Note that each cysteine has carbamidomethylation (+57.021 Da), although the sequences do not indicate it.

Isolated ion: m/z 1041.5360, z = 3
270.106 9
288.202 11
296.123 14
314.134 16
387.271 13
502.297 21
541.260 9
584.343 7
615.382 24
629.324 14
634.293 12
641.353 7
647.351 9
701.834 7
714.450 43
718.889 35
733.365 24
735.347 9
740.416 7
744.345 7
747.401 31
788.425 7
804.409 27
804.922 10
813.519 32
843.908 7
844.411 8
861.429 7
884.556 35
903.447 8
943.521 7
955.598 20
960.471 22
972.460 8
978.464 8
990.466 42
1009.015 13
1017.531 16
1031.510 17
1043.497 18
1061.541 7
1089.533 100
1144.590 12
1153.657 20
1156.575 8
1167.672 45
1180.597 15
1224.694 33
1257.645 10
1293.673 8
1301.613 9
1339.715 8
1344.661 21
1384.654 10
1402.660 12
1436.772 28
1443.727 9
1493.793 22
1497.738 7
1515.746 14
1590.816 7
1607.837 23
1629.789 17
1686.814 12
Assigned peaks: 288.202 y2, 387.271 y3, 502.297 y4, 615.382 y5, 714.450 y6, 813.519 y7, 884.556 y8, 955.598 y9, 1167.672 y11, 584.343 y11 2+, 1224.694 y12, 1339.715 y13, 1436.772 y14, 718.889 y14 2+, 1493.793 y15, 747.401 y15 2+, 1607.837 y16, 1017.531 y20 2+, 634.293 b5, 733.365 b6, 804.409 b7, 861.429 b8, 990.466 b9, 1089.533 b10, 1301.613 b12, 1402.660 b13, 701.834 b13 2+, 1515.746 b14, 1629.789 b15, 1686.814 b16, 843.908 b16 2+, 978.464 b19 2+, 1590.816 y16-NH3, 1009.015 y20-NH3 2+, 972.460 b9-H2O, 1384.654 b13-H2O, 1497.738 b14-H2O, 1061.541 a10, 270.106 int(GPD), 296.123 int(PDT-H2O), 314.134 int(PDT), 541.260 int(PDTIN), 844.411 b16 2+ isotope
Candidates:
* VSYFHVAGEVPDTINGPDGPDAAVVIDVLR (90%)
Mods: none
Share of listed intensity explained: 78%
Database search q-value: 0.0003
Precursor neutral mass: 3121.586 Da
Stretches of unproven order: V1-H5, P11-D12, P20-D21, L29-R30

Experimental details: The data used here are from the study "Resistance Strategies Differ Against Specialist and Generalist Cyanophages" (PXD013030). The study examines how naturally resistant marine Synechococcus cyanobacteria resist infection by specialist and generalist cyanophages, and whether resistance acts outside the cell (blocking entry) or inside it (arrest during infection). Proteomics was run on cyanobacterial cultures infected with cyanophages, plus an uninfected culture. Sample details: organism: Synechococcus; treatment: cyanophage infection. Proteolysis: trypsin. The measurements used Q Exactive as the mass spectrometer and HCD for fragmentation.